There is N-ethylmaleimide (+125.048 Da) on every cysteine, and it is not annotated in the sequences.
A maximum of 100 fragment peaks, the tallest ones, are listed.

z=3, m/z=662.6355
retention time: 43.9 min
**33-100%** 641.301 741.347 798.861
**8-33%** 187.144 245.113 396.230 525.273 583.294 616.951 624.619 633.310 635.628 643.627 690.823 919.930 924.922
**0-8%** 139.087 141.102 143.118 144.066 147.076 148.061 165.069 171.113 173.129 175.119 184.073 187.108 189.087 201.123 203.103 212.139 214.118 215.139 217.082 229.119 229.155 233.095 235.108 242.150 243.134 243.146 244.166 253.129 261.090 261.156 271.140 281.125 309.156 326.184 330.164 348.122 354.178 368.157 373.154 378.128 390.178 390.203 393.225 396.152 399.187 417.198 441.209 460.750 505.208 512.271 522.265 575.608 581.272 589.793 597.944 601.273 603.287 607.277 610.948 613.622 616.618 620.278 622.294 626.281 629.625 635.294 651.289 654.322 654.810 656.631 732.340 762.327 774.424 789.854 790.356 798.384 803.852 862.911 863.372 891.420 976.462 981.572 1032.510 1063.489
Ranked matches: {"M[Oxidation]K[GG]DTDSEEEIREAFR": "near certain"}
Calculated mass: 1984.8796 Da | Intensity explained: 54% | Bonds covered: 12 of 14 | Organism: Caenorhabditis elegans | Residues whose order the peaks leave open: I10-R11, A13-F14
Ions assigned: 175.119 = y1, 189.087 = internal DT-CO, 215.139 = internal EI-CO, 217.082 = internal DT, 243.134 = internal EI, 326.184 = b2-CH4SO, 373.154 = b2-NH3, 390.178 = b2, 393.225 = y3, 396.152 = b6-NH3^2, 396.230 = y6^2, 441.209 = b3-CH4SO, 460.750 = y7^2, 505.208 = b3, 522.265 = y4, 525.273 = y8^2, 589.793 = y9^2, 613.622 = y14^3, 633.310 = y10^2, 641.301 = precursor-CH4SO^3, 656.631 = precursor-H2O^3, 690.823 = y11^2, 732.340 = y12-H2O^2, 741.347 = y12^2, 774.424 = y6-NH3, 789.854 = y13-H2O^2, 790.356 = y13-H2O^2 M+1, 798.861 = y13^2, 919.930 = y14^2, 1032.510 = y8-NH3

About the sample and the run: The material is from Caenorhabditis elegans. For digestion, trypsin was used. The mass spectrometer used was Q Exactive HF, with HCD as the fragmentation method.